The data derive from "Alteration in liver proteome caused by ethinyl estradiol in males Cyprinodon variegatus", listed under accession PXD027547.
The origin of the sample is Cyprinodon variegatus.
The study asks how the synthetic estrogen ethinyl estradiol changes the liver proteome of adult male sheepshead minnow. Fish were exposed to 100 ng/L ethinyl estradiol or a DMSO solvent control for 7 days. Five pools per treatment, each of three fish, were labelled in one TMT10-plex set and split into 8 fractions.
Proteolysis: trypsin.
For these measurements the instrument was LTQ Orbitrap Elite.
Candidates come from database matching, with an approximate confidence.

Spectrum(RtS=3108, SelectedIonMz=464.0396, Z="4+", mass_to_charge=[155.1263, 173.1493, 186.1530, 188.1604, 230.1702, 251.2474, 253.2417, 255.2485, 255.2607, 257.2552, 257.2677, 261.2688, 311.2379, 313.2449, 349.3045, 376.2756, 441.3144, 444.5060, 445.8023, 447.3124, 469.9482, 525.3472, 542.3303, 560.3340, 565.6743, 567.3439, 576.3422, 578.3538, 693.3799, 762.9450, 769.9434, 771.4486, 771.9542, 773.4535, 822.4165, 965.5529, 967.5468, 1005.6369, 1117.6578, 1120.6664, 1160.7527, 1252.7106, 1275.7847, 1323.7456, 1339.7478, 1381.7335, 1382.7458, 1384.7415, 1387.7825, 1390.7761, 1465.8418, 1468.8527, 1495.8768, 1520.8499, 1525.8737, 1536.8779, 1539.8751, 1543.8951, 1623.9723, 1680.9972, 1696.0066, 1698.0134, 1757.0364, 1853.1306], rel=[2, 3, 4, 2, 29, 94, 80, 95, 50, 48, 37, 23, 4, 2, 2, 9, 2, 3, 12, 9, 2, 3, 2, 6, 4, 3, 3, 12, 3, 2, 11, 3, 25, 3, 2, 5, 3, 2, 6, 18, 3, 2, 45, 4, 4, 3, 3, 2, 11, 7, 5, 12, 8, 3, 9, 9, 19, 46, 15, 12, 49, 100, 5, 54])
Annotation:
376.2756: y1
447.3124: y2
578.3538: y3
693.3799: y4
822.4165: y5
1160.7527: b4
1275.7847: b5
1853.1306: precursor
230.1702: whole tag
Best candidate: (+229.16)-SK(+229.16)K(+229.16)EDMAK(+229.16), very likely
Modifications: a TMT 6/10/11-plex tag on the N-terminus, a TMT 6/10/11-plex tag on K2, a TMT 6/10/11-plex tag on K3 and a TMT 6/10/11-plex tag on K8 | Formula: C70[13C]16H149N15[15N]4O22S | Calculated monoisotopic mass: 1852.1263 Da | Share of listed intensity explained: 16% | Source protein: Flavin-containing monooxygenase (A0A3Q2DRW9) | Residues: 170-177 | Observed mass: 1852.129 Da